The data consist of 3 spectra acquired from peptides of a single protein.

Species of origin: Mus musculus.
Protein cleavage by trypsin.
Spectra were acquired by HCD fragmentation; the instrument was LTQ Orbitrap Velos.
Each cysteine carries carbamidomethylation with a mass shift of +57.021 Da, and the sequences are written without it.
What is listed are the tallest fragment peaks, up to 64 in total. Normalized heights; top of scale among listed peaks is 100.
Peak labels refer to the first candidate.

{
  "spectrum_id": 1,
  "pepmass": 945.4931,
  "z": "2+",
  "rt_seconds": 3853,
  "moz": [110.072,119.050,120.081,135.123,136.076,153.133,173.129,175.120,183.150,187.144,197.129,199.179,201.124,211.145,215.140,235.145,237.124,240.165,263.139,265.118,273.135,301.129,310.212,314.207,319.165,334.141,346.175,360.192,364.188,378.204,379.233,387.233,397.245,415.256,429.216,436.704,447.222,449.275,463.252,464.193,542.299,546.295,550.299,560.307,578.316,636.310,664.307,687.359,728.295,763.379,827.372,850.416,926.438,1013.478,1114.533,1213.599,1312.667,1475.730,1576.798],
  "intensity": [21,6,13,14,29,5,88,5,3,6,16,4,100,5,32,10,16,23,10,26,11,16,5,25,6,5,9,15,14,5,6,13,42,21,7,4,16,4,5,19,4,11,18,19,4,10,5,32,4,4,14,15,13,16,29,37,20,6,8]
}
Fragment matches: 153.133 y1, 240.165 y2, 387.233 y3, 550.299 y4, 687.359 y5, 850.416 y6, 1013.478 y7, 1114.533 y8, 1213.599 y9, 1312.667 y10, 1475.730 y11, 201.124 b2, 314.207 b3, 415.256 b4, 578.316 b5, 135.123 y1-H2O, 397.245 b4-H2O, 560.307 b5-H2O, 173.129 a2, 187.144 internal IT-CO, 197.129 internal IT-H2O, 215.140 internal IT, 235.145 internal YV-CO, 237.124 internal TY-CO, 263.139 internal YV, 265.118 internal TY, 273.135 internal YH-CO, 301.129 internal YH, 346.175 internal TYV-H2O, 360.192 internal ITY-H2O, 364.188 internal TYV, 378.204 internal ITY, 463.252 internal TYVV, 464.193 internal YYH, 110.072 immonium H, 120.081 immonium F, 136.076 immonium Y
Best hit: SIITYVVTYYHYFSK(+6.02)
Estimated confidence: 0.99

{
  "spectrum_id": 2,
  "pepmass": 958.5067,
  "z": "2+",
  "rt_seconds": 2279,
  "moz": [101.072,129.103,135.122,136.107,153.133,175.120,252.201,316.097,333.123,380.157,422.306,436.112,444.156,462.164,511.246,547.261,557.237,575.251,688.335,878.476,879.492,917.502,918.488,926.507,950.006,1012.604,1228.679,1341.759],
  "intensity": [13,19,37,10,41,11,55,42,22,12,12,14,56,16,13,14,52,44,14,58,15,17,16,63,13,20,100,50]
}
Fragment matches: 153.133 y1, 252.201 y2, 422.306 y4, 1012.604 y9, 1228.679 y11, 1341.759 y12, 462.164 b4, 575.251 b5, 688.335 b6, 135.122 y1-H2O, 136.107 y1-NH3, 316.097 b3-H2O, 444.156 b4-H2O, 557.237 b5-H2O, 511.246 b9-NH3++, 926.507 precursor-CH4SO++, 950.006 precursor-NH3++, 333.123 internal GM(+15.99)Q, 101.072 immonium Q
Best hit: EGM(+15.99)QLISEK(+6.02)PETEAVVK(+6.02)
Estimated confidence: 0.99

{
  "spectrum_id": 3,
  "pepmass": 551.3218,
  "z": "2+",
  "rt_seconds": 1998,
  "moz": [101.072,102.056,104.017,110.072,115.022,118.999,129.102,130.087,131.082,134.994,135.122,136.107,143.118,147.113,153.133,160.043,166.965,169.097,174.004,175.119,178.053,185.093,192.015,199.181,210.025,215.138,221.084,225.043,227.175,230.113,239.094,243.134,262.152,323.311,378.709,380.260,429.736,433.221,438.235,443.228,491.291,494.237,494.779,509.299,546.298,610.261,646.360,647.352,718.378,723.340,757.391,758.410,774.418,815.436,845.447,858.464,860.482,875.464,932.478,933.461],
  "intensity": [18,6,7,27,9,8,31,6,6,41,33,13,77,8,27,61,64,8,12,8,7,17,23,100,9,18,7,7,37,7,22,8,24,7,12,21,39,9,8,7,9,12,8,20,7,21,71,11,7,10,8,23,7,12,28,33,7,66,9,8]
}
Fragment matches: 153.133 y1, 380.260 y3, 509.299 y4, 646.360 y5, 774.418 y6, 875.464 y7, 438.235 y7++, 494.779 y8++, 227.175 b2, 135.122 y1-H2O, 136.107 y1-NH3, 491.291 y4-H2O, 757.391 y6-NH3, 378.709 y6-H2O++, 932.478 b8-NH3, 199.181 a2, 494.237 internal HENI, 101.072 immonium Q, 102.056 immonium E, 110.072 immonium H
Best hit: LLTQHENIK(+6.02)
Estimated confidence: 0.99

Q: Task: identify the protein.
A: Spectrin beta chain, non-erythrocytic 1 (Sptbn1, Q62261).